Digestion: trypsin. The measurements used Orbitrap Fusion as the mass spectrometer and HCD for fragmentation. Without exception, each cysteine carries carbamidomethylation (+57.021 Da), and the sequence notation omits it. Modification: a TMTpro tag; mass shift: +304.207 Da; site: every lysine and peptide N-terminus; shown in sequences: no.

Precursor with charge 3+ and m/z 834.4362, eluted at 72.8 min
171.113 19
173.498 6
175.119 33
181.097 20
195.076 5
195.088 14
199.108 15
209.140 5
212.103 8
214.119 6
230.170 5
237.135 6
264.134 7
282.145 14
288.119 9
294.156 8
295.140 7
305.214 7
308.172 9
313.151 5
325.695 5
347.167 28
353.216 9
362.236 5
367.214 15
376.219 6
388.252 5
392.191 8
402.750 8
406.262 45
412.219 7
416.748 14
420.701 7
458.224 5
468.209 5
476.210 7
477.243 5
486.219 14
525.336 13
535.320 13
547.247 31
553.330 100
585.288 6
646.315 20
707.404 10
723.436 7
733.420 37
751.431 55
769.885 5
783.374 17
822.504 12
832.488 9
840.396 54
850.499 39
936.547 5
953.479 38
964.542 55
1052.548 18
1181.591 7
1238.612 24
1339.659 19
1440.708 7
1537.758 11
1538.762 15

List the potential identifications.
1) TFPTVNPTTGEVIGHVAEGDR: secure, 99%

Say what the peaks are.
b2 at 553.33, b4 at 751.43, b6 at 964.54, y8 at 840.40, b1 at 406.26, b5 at 850.50, y9 at 953.48, b4-H2O at 733.42, y1 at 175.12, y5 at 547.25, y3 at 347.17, y12 at 1238.61, internal PT-H2O at 181.10, y6 at 646.32, y13 at 1339.66, internal IG at 171.11, y10 at 1052.55, y7 at 783.37, internal PT at 199.11, y15 isotope at 1538.76, internal PTTGE at 486.22, internal GH at 195.09, b2-H2O at 535.32, a2 at 525.34, a5 at 822.50, y15 at 1537.76, b5-H2O at 832.49, internal TGE at 288.12, internal IGH at 308.17, y7^2 at 392.19, internal GHV at 294.16, internal NP at 212.10, y4 at 476.21, internal PTVN at 412.22, a4 at 723.44, y8^2 at 420.70, tag ion at 305.21, y14 at 1440.71, internal NPT-H2O at 295.14, y11 at 1181.59, internal VN at 214.12, internal PTTGEV at 585.29, internal HV at 237.14, y9^2 at 477.24, a6 at 936.55, internal HV-CO at 209.14, internal NPT at 313.15

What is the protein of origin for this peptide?
Aldehyde dehydrogenase X, mitochondrial (Aldh1b1, Q66HF8), residues 55 to 75.

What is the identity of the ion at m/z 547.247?
Peak m/z 547.247 -> y5: the last 5 residues (AEGDR), charge 1+.